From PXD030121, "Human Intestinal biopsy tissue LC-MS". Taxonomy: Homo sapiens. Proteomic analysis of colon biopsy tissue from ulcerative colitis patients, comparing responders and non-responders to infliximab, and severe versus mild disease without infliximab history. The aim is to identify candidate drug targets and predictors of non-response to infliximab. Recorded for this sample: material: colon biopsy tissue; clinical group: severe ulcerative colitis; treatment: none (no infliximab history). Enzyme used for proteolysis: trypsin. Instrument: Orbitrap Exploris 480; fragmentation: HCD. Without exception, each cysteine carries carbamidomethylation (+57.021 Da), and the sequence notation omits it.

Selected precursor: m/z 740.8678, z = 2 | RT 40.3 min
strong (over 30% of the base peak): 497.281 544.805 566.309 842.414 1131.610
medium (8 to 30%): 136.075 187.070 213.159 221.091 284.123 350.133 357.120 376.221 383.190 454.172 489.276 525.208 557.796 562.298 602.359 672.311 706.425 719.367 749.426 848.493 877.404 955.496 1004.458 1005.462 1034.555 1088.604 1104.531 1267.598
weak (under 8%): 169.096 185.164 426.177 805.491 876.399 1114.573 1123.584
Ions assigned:
  489.276 y_4
  602.359 y_5
  749.426 y_6
  848.493 y_7
  1034.555 y_9
  1131.610 y_10
  566.309 y_10 2+
  221.091 b_2
  350.133 b_3
  1114.573 y_10-NH3
  557.796 y_10-NH3 2+
  284.123 int. GEP
  383.190 int. PGEV
  136.075 immonium Y
Putative IDs:
1. YGEPGEVFINK[Carbamyl]GK (confidence 70%)
2. YGEPGEVFINKGK[Carbamyl] (confidence 15%)
The peaks do not settle the modification site.
Protein: Splicing factor, proline- and glutamine-rich (SFPQ, P23246); Taxon: Homo sapiens; Precursor neutral mass: 1479.721 Da